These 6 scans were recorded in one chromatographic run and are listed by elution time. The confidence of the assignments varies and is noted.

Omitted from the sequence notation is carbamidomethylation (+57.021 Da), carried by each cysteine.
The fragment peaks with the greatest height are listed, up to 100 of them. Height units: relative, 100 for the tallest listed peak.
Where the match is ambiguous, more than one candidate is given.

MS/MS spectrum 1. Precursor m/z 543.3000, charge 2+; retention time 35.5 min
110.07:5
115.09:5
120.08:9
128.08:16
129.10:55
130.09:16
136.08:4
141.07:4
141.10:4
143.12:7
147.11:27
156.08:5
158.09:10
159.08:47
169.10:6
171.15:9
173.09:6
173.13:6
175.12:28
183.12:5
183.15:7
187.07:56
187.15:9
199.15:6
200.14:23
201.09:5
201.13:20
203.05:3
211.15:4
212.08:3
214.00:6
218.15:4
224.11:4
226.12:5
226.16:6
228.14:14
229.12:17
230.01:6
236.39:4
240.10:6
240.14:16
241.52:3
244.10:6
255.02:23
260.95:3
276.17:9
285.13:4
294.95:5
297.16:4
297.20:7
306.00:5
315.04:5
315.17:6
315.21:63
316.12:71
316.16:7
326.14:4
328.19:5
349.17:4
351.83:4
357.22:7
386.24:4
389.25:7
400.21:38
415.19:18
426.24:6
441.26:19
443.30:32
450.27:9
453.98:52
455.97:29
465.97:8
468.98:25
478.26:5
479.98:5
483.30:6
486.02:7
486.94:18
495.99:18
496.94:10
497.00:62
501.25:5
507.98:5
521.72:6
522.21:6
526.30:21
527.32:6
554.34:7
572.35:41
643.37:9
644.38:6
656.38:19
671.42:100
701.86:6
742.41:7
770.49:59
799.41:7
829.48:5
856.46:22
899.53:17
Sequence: DAEVVEKPAK
Reliability: 0.99
PTMs: none; Calculated monoisotopic mass: 1084.5764 Da; Precursor mass error: +8.3 ppm; Taxon: Homo sapiens
Fragment matches:
ion	m/z
y1-H2O+	129.10
y1-NH3+	130.09
internal PA-CO	141.10
y1+	147.11
a2+	159.08
internal PA	169.10
internal VV-CO	171.15
internal AE-CO	173.09
b2+	187.07
internal VV	199.15
y2-H2O+	200.14
internal AE	201.09
y2-NH3+	201.13
y2+	218.15
internal KP	226.16
internal EV	229.12
y3-H2O+	297.20
y3+	315.21
b3+	316.12
internal EVV	328.19
internal VEK	357.22
b4+	415.19
internal EKPA	426.24
y8-H2O++	441.26
y4+	443.30
y8++	450.27
y5-H2O+	554.34
y5+	572.35
y6+	671.42
y7+	770.49
y8+	899.53

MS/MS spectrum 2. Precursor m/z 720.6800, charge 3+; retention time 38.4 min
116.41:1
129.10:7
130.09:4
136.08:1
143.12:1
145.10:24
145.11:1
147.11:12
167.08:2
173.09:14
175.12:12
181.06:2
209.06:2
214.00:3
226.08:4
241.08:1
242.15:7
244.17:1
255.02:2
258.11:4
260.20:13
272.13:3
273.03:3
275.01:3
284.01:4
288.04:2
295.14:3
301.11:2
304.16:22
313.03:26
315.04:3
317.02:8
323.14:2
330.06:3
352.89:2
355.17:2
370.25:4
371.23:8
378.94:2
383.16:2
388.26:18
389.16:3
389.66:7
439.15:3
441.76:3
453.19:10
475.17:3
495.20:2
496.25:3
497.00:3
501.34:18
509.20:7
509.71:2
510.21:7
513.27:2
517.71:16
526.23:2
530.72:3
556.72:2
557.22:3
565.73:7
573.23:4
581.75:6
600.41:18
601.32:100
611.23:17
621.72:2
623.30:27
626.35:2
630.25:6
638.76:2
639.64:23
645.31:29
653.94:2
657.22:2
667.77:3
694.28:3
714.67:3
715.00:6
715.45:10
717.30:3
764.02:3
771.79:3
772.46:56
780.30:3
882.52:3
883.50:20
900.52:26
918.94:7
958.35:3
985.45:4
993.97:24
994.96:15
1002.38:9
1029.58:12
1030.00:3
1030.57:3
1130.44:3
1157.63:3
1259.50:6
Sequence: MAGSRENPCQEQGDVIQIK
Reliability: 0.99
PTMs: only the fixed ones; Calculated monoisotopic mass: 2159.0099 Da; Precursor mass error: +3.8 ppm; Taxon: Homo sapiens
Fragment matches:
ion	m/z
y1-H2O+	129.10
y1-NH3+	130.09
y1+	147.11
y2+	260.20
internal GDV	272.13
y3-H2O+	370.25
y3-NH3+	371.23
y3+	388.26
y8-H2O++	441.76
y4+	501.34
y5+	600.41
precursor-NH3+++	715.00
y6+	715.45
y7+	772.46
y8-H2O+	882.52
y8-NH3+	883.50
y8+	900.52
y10+	1157.63

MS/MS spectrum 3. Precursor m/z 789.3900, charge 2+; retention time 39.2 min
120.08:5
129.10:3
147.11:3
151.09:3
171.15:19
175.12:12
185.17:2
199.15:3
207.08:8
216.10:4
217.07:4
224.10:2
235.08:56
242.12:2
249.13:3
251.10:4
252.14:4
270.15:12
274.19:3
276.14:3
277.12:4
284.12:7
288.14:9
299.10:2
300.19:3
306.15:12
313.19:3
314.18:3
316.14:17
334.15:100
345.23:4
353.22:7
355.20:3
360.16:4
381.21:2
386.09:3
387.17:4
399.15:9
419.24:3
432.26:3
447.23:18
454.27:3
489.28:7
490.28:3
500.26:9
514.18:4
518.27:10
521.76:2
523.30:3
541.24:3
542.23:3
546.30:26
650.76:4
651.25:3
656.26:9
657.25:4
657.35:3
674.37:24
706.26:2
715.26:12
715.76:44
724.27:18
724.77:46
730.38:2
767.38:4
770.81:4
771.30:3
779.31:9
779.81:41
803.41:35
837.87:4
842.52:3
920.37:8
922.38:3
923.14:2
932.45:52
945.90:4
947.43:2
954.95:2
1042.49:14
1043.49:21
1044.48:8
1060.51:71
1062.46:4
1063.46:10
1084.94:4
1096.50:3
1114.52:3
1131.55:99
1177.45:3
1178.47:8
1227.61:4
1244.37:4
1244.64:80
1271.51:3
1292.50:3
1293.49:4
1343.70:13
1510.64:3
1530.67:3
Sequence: M[+15.9949]SVLAQEEQGGSAVR
Reliability: 0.99
PTMs: oxidation on M1; Calculated monoisotopic mass: 1576.7515 Da; Precursor mass error: +8.8 ppm; Taxon: Homo sapiens
Fragment matches:
ion	m/z
y1+	175.12
a2+	207.08
internal GSA	216.10
b2-H2O+	217.07
b2+	235.08
b3-CH4SO+	270.15
y2+	274.19
internal SVL	300.19
a3+	306.15
internal LAQ	313.19
b3-H2O+	316.14
b3+	334.15
y3+	345.23
a4+	419.24
y4+	432.26
b4+	447.23
b5-CH4SO+	454.27
y5+	489.28
a5+	490.28
b5-H2O+	500.26
b5+	518.27
y10-H2O++	521.76
y6+	546.30
y7+	674.37
y8+	803.41
y9+	932.45
y10-H2O+	1042.49
y10-NH3+	1043.49
y10+	1060.51
y11-NH3+	1114.52
y11+	1131.55
y12-NH3+	1227.61
y12+	1244.64
y13+	1343.70

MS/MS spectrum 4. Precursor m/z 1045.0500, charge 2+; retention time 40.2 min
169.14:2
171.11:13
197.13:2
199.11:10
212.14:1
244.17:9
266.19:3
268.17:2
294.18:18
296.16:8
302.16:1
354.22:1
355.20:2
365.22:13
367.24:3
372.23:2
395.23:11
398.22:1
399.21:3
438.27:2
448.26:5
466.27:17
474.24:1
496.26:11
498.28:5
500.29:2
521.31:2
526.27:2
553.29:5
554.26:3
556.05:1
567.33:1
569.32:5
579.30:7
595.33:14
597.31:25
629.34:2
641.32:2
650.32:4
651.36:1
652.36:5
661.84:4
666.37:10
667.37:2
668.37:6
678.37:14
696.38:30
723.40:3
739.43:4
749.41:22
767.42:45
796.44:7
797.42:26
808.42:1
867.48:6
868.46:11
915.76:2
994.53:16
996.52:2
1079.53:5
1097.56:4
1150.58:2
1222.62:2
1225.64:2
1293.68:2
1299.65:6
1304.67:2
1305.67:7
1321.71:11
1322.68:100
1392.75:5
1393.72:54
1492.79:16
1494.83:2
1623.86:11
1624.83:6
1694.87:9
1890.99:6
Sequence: TPPVAMVAPQTQAPAQ[+0.9840]QQPK
Reliability: 0.70
Next best: TPPVAMVAPQTQ[+0.9840]APAQQQPK, 0.25; TPPVAMVAPQTQAPAQQ[+0.9840]QPK, 0.05
Too few site-determining ions to place the modification firmly.
Taxon: Homo sapiens
Fragment matches (best match):
ion	m/z
internal PV-CO	169.14
a2+	171.11
internal PV	197.13
b2+	199.11
y2+	244.17
a3+	268.17
internal PPV	294.18
b3+	296.16
internal VAM	302.16
y3-H2O+	354.22
y3-NH3+	355.20
internal PPVA	365.22
a4+	367.24
y3+	372.23
b4+	395.23
internal PVAM	399.21
a5+	438.27
b5-H2O+	448.26
b5+	466.27
internal PPVAM	496.26
internal PVAMV	498.28
y4+	500.29
internal PQTQA	526.27
internal PAQ[+0.9840]QQ	554.26
a6+	569.32
b6-H2O+	579.30
internal PPVAMV	595.33
b6+	597.31
y5+	629.34
b7-H2O+	678.37
b7+	696.38
a8+	739.43
b8-H2O+	749.41
b8+	767.42
y7+	797.42
y8+	868.46
y19++	994.53
y9+	996.52
y10+	1097.56
y11+	1225.64
y12-H2O+	1304.67
y12-NH3+	1305.67
y12+	1322.68
y13+	1393.72
y14+	1492.79
y16+	1694.87
y18+	1890.99

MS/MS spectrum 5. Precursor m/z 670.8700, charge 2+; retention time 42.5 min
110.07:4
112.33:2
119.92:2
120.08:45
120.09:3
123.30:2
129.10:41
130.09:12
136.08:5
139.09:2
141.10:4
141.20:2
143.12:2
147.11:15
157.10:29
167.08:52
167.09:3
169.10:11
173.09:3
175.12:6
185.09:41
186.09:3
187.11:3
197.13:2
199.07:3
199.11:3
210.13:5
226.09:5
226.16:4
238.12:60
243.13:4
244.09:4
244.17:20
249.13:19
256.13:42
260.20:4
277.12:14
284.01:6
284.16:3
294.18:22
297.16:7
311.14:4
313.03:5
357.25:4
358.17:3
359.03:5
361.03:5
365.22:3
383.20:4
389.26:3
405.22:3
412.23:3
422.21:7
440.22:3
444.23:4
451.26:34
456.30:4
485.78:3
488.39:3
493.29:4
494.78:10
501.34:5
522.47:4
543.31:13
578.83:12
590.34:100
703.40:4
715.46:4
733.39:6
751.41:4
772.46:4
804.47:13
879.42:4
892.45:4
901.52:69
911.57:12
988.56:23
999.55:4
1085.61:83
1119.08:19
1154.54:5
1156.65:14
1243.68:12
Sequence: PSAPSPTLPAQFK
Reliability: 0.99
PTMs: none; Calculated monoisotopic mass: 1339.7136 Da; Precursor mass error: +8.8 ppm; Taxon: Homo sapiens
Fragment matches:
ion	m/z
immonium F	120.08
y1-H2O+	129.10
y1-NH3+	130.09
internal AP-CO	141.10
y1+	147.11
a2+	157.10
b2-H2O+	167.08
internal AP	169.10
b2+	185.09
internal PT	199.11
b3-H2O+	238.12
b3+	256.13
y2+	294.18
internal PAQ	297.16
internal PSPT	383.20
y3-NH3+	405.22
a5+	412.23
b5-H2O+	422.21
b5+	440.22
internal PAQF	444.23
y8++	451.26
y9-H2O++	485.78
y4+	493.29
y9++	494.78
y10++	543.31
y11++	578.83
y5+	590.34
b8-H2O+	733.39
b8+	751.41
y7+	804.47
y8+	901.52
y9+	988.56
y10+	1085.61
y11+	1156.65
y12+	1243.68

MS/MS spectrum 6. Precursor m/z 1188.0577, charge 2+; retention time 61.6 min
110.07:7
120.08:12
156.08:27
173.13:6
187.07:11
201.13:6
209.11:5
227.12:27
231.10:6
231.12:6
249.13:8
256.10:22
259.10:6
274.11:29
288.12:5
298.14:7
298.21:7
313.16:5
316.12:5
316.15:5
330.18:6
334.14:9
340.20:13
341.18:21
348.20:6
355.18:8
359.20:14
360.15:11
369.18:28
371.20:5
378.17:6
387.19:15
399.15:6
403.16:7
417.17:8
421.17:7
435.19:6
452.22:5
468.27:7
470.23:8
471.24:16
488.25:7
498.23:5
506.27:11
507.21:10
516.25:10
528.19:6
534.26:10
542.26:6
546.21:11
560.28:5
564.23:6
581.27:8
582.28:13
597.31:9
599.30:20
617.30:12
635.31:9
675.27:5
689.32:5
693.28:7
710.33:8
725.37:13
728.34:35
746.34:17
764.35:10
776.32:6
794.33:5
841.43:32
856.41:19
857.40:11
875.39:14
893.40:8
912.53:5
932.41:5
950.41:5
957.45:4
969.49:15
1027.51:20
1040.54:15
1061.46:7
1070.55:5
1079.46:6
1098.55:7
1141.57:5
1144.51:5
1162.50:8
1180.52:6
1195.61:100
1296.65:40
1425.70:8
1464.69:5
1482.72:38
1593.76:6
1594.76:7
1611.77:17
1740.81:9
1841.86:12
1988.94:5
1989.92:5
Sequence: ADSIFTEEGETPAWLEQMIAH
Reliability: 0.99
PTMs: none; Calculated monoisotopic mass: 2374.0787 Da; Precursor mass error: +9.3 ppm; Taxon: Homo sapiens
Fragment matches:
ion	m/z
immonium H	110.07
immonium F	120.08
y1+	156.08
internal SI-CO	173.13
b2+	187.07
internal SI	201.13
y2-H2O+	209.11
y2+	227.12
internal TE	231.10
internal FT	249.13
b3-H2O+	256.10
internal EE	259.10
b3+	274.11
internal GET	288.12
internal DSI-H2O	298.14
internal EEG	316.12
internal DSI	316.15
internal SIF-H2O	330.18
y3+	340.20
internal SIF	348.20
internal PAW	355.18
a4+	359.20
b4-H2O+	369.18
internal LEQ	371.20
internal FTE	378.17
b4+	387.19
internal TEEG	417.17
internal PAWL	468.27
y4+	471.24
a5+	506.27
internal FTEE	507.21
b5-H2O+	516.25
b5+	534.26
y5-NH3+	582.28
internal PAWLE	597.31
y5+	599.30
b6-H2O+	617.30
b6+	635.31
internal PAWLEQ	725.37
y6+	728.34
b7-H2O+	746.34
b7+	764.35
y7+	841.43
b8-H2O+	875.39
b8+	893.40
b9-H2O+	932.41
b9+	950.41
y8+	1027.51
b10-H2O+	1061.46
b10+	1079.46
y9+	1098.55
b11-H2O+	1162.50
b11+	1180.52
y10+	1195.61
y11+	1296.65
y12+	1425.70
y13+	1482.72
y14-H2O+	1593.76
y14-H2O+ isotope	1594.76
y14+	1611.77
y15+	1740.81
y16+	1841.86
y17+	1988.94

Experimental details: Material from Homo sapiens was analysed. The technique used to fragment the peptides was HCD.